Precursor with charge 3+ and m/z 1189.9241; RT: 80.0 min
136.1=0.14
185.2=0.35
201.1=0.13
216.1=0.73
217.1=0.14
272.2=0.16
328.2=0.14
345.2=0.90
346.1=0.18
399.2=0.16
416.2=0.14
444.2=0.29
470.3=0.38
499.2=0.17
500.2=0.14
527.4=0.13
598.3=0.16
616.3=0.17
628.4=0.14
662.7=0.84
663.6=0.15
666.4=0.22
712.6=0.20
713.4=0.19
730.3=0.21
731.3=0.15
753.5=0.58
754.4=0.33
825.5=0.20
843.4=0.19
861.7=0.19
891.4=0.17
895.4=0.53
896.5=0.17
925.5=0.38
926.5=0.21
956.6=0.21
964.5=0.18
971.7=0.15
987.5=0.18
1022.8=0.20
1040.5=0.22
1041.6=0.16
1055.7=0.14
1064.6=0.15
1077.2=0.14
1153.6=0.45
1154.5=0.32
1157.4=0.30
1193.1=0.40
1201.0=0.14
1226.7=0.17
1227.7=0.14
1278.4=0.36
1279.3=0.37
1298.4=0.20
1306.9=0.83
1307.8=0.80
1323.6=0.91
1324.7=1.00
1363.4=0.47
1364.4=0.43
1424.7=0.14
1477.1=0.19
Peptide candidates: {"SQEVTAGGILGPGNHLLDSPSLTPGEDGDSPVPTPR": "very strong"}
Modified residues: none | Formula: C152H243N43O56 | Calculated monoisotopic mass: 3566.7489 Da | Cleavages seen: 19 of 35 | Taxon: Mus musculus | Measured neutral mass: 3566.750 Da | Order not shown by the fragments: S1-Q2, T5-A6, P12-G13, N14-S19, P20-L22, G25-E26, G28-D29, P31-V32, P33-T34, P35-R36
Matched peaks: 216.1 (b2), 272.2 (y2), 345.2 (b3), 416.2 (a4), 444.2 (b4), 470.3 (y4), 598.3 (b6-H2O), 616.3 (b6), 666.4 (y6), 730.3 (b8), 753.5 (y7), 754.4 (y7 iso1), 825.5 (b9-H2O), 843.4 (b9), 861.7 (y17 2+), 925.5 (y9), 926.5 (y9 iso1), 956.6 (b10), 1040.5 (y10), 1041.6 (y10 iso1), 1201.0 (y23 2+), 1226.7 (y12), 1227.7 (y12 iso1), 1278.4 (y25 2+), 1306.9 (y26 2+), 1323.6 (y13), 1363.4 (y27 2+), 1424.7 (y14), 1477.1 (y30 2+)

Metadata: The material is from Mus musculus. Sample conditions: strain: TX1072 female embryonic stem cell line or derived clone; material: embryonic stem cell nuclear extract; extract: anti-FLAG immunoprecipitation, on-bead digest. Digest: trypsin. Fragmentation was carried out by HCD, with Orbitrap Fusion as the instrument. The fragment scans are low resolution (about ±0.5 m/z).